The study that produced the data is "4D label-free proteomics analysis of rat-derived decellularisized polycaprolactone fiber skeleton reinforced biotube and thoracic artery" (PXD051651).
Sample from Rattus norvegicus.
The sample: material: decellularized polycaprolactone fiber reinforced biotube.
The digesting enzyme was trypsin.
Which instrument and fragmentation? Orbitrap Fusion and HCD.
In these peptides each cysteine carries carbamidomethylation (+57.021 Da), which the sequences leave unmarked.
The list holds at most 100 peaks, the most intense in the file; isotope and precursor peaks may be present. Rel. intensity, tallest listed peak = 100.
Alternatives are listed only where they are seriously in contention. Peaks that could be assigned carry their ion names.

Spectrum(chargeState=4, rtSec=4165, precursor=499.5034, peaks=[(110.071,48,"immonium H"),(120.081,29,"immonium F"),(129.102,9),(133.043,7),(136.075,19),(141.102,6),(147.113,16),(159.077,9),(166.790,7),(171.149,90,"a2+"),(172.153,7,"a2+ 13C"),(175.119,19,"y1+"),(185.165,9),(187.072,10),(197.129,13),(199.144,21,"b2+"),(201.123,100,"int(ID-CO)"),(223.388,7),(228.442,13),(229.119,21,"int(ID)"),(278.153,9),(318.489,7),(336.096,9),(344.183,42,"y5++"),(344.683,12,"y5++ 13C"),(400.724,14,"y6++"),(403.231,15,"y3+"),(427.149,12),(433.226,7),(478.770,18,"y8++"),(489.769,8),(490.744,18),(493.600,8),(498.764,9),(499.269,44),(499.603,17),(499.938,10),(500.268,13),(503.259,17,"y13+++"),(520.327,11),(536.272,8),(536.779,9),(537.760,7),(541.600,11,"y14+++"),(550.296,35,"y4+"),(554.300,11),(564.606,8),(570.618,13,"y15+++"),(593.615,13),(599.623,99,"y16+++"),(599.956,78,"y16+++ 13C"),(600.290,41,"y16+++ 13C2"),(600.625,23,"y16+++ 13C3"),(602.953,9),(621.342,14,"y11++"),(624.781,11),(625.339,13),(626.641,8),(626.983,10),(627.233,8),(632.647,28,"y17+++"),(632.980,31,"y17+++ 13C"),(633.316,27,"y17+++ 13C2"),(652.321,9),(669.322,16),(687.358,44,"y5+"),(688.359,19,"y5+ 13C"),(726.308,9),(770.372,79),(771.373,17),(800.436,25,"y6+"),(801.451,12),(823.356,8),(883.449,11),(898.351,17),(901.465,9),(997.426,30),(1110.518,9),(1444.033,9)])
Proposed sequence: VVSSDHEAVN(+0.98)GVLHFIDR [0.95]
Chemical formula: C87H135N25O29; Theoretical neutral mass: 1993.9858 Da; Precursor mass error: -0.6 ppm; Backbone bonds with an ion: 12 of 17; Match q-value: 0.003; Observed mass: 1993.984 Da; Residues the ladder does not order: H6-E7, A8-N10, G11-V12, I16-D17